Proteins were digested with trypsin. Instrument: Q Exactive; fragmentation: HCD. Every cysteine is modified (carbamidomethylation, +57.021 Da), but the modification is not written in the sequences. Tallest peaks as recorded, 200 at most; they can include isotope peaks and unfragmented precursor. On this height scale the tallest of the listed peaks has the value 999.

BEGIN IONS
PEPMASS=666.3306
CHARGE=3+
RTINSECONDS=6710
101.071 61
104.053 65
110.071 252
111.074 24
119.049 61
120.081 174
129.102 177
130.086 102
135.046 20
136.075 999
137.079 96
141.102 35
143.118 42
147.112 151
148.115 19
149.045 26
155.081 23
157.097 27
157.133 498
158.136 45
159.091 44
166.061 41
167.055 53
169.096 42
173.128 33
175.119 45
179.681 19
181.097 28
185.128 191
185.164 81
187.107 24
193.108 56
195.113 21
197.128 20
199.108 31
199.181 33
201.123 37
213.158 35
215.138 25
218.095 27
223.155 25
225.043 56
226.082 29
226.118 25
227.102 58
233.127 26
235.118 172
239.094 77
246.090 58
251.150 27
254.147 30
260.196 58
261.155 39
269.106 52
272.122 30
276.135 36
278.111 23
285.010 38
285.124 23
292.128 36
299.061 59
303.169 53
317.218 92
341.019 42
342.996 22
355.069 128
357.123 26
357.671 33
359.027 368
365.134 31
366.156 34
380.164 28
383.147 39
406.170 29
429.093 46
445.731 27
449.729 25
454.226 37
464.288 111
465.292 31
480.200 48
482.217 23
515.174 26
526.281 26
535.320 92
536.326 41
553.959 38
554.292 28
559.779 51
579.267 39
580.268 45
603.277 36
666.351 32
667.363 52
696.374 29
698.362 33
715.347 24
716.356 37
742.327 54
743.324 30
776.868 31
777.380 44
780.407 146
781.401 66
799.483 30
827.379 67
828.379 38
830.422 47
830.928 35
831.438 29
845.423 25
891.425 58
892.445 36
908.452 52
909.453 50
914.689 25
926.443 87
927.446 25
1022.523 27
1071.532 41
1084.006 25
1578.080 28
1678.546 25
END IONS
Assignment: ALYPHMNVYQNMAFGLK 99%
Molecular formula: C92H137N23O23S2 | Bond coverage: 11 of 16 | Termini: one end was not made by the enzyme | Order not fixed by the main ion series: A1-L2, Y3-P4, H5-N7, N11-M12
Marked peaks:
136.08: imm. Y
157.13: a2
110.07: imm. H
185.13: b2
129.10: y1-H2O
120.08: imm. F
235.12: internal PH
147.11: y1
780.41: y7
464.29: y4
130.09: y1-NH3
137.08: imm. Y M+1
535.32: y5
317.22: y3
926.44: b8
827.38: b7
104.05: imm. M
101.07: imm. Q
891.43: y8-NH3
260.20: y2
246.09: internal MN
742.33: internal PHMNVY
269.11: internal HM
908.45: y8
909.45: y8 M+1
480.20: internal PHMN
158.14: a2 M+1
536.33: y5 M+1
1071.53: y9
579.27: internal PHMNV
383.15: internal HMN
828.38: b7 M+1
292.13: internal YQ
276.14: internal AFG
366.16: internal PHM
776.87: y13^2
465.29: y4 M+1
406.17: internal YQN
218.10: internal MN-CO
927.45: b8 M+1
111.07: imm. H M+1
482.22: internal HMNV
148.12: y1 M+1